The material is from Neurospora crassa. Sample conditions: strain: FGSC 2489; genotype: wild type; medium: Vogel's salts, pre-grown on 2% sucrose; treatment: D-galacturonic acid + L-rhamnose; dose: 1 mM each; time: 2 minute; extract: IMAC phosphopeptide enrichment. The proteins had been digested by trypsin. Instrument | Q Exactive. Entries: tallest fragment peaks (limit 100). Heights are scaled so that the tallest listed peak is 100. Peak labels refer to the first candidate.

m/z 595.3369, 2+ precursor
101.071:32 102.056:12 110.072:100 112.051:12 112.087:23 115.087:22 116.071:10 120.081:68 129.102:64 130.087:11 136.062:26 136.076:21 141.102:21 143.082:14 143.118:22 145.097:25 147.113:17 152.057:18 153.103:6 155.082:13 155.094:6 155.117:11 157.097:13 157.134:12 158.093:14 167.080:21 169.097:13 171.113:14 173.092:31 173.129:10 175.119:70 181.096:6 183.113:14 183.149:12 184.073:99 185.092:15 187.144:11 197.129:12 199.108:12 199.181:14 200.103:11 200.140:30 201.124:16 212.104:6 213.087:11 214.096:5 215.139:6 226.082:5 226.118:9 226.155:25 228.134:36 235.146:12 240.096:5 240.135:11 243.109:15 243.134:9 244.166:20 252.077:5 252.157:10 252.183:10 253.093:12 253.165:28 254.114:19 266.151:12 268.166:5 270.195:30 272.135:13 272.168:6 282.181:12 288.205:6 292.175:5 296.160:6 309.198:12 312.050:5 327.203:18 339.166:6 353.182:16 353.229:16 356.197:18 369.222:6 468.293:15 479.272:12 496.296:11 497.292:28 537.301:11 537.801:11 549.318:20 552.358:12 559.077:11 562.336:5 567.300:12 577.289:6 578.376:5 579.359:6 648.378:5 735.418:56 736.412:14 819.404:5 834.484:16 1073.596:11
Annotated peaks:
mz,ion
175.119,y1+ +R
549.318,y4+ +FIN
648.378,y5+ +V
735.418,y6+ +S
834.484,y7+ +V
228.134,b2+ +LN
356.197,b3+ +Q
158.093,y1-NH3+
272.135,y2-NH3+
339.166,b3-NH3+
200.140,a2+
101.071,imm(Q)
112.087,imm(R-NH3)
120.081,imm(F)
Possible peptides:
1. LNQVSVFINR, 99%
Formula: C53H88N16O15
Explained intensity: 24%
Bonds covered: 6 of 9
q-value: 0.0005
Protein: Cytochrome c oxidase subunit 2 (cox-2, P00411)
Location: 203-212
Observed mass: 1188.659 Da
Residues whose order the peaks leave open: L1-N2, F7-N9